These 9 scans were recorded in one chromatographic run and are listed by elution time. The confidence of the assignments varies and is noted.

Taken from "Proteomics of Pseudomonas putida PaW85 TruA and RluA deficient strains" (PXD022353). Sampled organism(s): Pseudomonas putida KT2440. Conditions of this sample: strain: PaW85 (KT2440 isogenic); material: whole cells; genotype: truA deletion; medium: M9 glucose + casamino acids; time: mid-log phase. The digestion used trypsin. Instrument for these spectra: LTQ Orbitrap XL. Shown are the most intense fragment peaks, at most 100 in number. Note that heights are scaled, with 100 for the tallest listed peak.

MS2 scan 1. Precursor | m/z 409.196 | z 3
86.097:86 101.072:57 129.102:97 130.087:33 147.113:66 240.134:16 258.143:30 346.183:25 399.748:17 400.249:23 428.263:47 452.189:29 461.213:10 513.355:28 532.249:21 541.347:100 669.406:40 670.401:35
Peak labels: Imm-L/I (86.097), Imm-Q (101.072), y3 (346.183), b4 (452.189), y4 (461.213), y5 (532.249)
Proposed peptide: GHQEIQADGNR as its M+1 isotope
How sure: fairly high, 90%
Theoretical neutral mass: 1223.5643 Da; Source protein: Lipopolysaccharide export system permease protein LptF (PP_0982, Q88P71); Protein's organism: Pseudomonas putida; Precursor neutral mass: 1224.566 Da (M+1 peak)

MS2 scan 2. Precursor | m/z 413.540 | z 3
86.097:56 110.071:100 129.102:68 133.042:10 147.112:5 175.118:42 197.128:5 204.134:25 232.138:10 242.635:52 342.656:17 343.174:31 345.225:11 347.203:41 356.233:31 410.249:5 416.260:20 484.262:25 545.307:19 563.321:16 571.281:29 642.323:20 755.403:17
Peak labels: Imm-L/I (86.097), a1 (133.042), y1 (175.118), y2 (232.138), y3 (345.225), y4 (416.260), y5 (545.307)
Proposed peptide: C(cam)TTAMKEAIGR as its M+1 isotope
How sure: high, 99%
Theoretical neutral mass: 1236.5955 Da; Source protein: Ribosomal RNA large subunit methyltransferase J (rlmJ, Q88D82); Protein's organism: Pseudomonas putida; Precursor neutral mass: 1237.598 Da (M+1 peak)

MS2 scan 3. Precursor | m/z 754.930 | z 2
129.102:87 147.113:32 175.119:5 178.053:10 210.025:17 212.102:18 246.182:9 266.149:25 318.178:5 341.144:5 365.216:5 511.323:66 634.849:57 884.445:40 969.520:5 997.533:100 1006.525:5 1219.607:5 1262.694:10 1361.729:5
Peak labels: y1-H2O (129.102), y1 (147.113), y2 (246.182), internal PPA (266.149), internal PPAV (365.216), y5 (511.323), b8 (884.445), b9 (997.533), b12 (1262.694), b13 (1361.729)
Proposed peptide: VRAEVAEELPPAVK as its M+1 isotope
How sure: fairly high, 90%
Theoretical neutral mass: 1506.8406 Da; Source protein: Protein CobW (cobW, Q88H57); Protein's organism: Pseudomonas putida; Precursor neutral mass: 1507.845 Da (M+1 peak)

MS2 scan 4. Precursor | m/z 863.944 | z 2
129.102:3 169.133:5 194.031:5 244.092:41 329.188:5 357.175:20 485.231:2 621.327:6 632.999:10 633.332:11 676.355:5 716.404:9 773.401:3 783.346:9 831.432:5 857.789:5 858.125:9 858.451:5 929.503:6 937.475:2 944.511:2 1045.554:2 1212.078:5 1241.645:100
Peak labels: b3 (244.092), b4 (357.175), b5 (485.231), y12++ (621.327), y13-H2O++ (676.355), y9 (929.503), y12 (1241.645)
Proposed peptide: GDALQPSQGEGVELVAR as its M+1 isotope
How sure: fairly high, 85%
Theoretical neutral mass: 1724.8693 Da; Source protein: Transcriptional factor-related protein (PP_0173, Q88RF7); Protein's organism: Pseudomonas putida; Precursor neutral mass: 1725.873 Da (M+1 peak)

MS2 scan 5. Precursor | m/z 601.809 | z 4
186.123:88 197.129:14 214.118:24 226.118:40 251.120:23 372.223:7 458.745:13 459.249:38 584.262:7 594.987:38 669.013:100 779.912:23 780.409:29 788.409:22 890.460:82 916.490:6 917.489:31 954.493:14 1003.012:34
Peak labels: a2 (186.123), b2 (214.118), internal PQ (226.118), y17+++ (669.013), y13++ (788.409), y15++ (890.460), y16++ (954.493), y17++ (1003.012)
Proposed peptide: NVANPQGFGEGKEREIFNQIR as its M+1 isotope
How sure: fairly high, 90%
Theoretical neutral mass: 2402.2091 Da; Source protein: Outer-membrane porin D (oprQ, Q88R66); Protein's organism: Pseudomonas putida; Precursor neutral mass: 2403.207 Da (M+1 peak)

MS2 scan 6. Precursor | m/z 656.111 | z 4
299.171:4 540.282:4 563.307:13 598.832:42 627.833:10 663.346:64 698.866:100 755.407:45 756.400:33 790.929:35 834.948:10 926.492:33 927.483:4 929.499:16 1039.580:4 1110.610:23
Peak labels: y10++ (563.307), y11++ (627.833), y12++ (663.346), y13++ (698.866), y14++ (755.407), y7 (756.400), y15++ (790.929), b8 (926.492), b9 (1039.580), b10 (1110.610)
Proposed peptide: SEPRLETLLALAAENRVPVGQAER as its M+2 isotope
How sure: fairly high, 90%
Theoretical neutral mass: 2618.4140 Da; Source protein: 23S rRNA (guanosine-2'-O-)-methyltransferase RlmB (rlmB, Q88DE7); Protein's organism: Pseudomonas putida; Precursor neutral mass: 2620.415 Da (M+2 peak)

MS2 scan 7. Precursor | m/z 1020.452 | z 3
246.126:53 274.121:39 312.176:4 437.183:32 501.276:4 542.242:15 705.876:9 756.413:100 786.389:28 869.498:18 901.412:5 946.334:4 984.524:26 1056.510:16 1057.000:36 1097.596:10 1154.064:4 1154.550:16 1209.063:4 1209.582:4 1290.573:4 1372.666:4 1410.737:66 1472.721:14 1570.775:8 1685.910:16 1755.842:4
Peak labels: a2 (246.126), b2 (274.121), y2 (312.176), b3 (437.183), internal PC(cam)VNA (542.242), y12++ (705.876), y6 (756.413), y7 (869.498), b7 (946.334), y8 (984.524), y18++ (1056.510), y9 (1097.596), y12 (1410.737), y13 (1570.775), y15 (1755.842)
Proposed peptide: C(cam)LYC(cam)YDAPC(cam)VNAC(cam)PSEIDIPSFIHR as its M+2 isotope
How sure: fairly high, 90%
Theoretical neutral mass: 3056.3289 Da; Source protein: dihydrouracil dehydrogenase (NAD(+)) (pydX, Q88FQ1); Protein's organism: Pseudomonas putida; Precursor neutral mass: 3058.334 Da (M+2 peak)

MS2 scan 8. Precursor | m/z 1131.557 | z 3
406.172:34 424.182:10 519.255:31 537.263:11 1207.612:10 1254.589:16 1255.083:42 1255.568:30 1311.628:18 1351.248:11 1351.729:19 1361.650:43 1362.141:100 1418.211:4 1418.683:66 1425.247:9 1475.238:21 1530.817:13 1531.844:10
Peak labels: b5-H2O (424.182), b6-H2O (537.263), y11 (1207.612), y22++ (1255.083), y23++ (1311.628), y24++ (1362.141), y25++ (1418.683), y26++ (1475.238), y14 (1530.817)
Proposed peptide: EGPGTLITIDEEESMEQ(deam)PIISGIAFNRDEAK as its M+2 isotope
How sure: very low, 35%
Other possibilities: EGPGTLITIDEEESMEQPIISGIAFNRDEAK as its M+3 isotope (very low, 20%)
The extra dalton could be deamidation or an isotope peak.
Precursor neutral mass: 3391.649 Da (M+2 peak)

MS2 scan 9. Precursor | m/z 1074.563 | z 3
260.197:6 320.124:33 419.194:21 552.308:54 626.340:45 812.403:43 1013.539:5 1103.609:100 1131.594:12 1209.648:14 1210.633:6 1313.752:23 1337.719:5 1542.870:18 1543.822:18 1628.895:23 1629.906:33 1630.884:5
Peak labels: y5 (626.340), y7 (812.403), b9 (1013.539), y11 (1209.648), y12 (1337.719)
Proposed peptide: VETEGERLVLLEMGVGGIQGQLVGEPAPWR as its M+2 isotope
How sure: low, 55%
Precursor neutral mass: 3220.667 Da (M+2 peak)